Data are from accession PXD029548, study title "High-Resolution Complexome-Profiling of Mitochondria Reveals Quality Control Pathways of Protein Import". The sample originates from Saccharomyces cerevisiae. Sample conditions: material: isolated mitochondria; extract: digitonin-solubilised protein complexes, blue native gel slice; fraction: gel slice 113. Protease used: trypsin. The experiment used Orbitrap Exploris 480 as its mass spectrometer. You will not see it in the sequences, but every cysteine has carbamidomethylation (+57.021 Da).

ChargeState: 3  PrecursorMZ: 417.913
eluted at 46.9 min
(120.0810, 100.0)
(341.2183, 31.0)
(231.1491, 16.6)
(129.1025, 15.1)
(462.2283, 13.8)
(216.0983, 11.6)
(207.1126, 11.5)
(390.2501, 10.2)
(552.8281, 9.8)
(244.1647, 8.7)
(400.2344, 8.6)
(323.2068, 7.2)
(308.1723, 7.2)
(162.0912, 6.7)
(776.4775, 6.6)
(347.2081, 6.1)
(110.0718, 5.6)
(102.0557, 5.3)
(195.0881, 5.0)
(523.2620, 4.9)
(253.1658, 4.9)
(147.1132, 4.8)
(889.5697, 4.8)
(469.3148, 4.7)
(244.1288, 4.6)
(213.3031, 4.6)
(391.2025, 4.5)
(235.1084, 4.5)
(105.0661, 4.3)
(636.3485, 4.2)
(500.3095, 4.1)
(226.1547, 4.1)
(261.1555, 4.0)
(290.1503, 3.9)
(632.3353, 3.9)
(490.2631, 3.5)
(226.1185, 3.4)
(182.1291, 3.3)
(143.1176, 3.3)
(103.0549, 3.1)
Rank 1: FSQLGHIKPPK (confident, 99%)
Matched intensity: 65% | Cleavages seen: 8 of 10 | Protein match: Delta-1-pyrroline-5-carboxylate dehydrogenase, mitochondrial (PUT2, P07275) | Protein's organism: Saccharomyces cerevisiae | Neutral mass: 1250.717 Da | Peptide ends: one end was not made by the enzyme | Stretches of unproven order: G5-I7
What each peak is:
* 147.1132 = y1
* 244.1647 = y2
* 341.2183 = y3
* 469.3148 = y4
* 776.4775 = y7
* 889.5697 = y8
* 552.8281 = y10^2
* 235.1084 = b2
* 129.1025 = y1-H2O
* 226.1547 = y2-H2O
* 323.2068 = y3-H2O
* 207.1126 = a2
* 195.0881 = int(GH)
* 216.0983 = int(SQ)
* 308.1723 = int(LGH)
* 110.0718 = immonium H
* 120.0810 = immonium F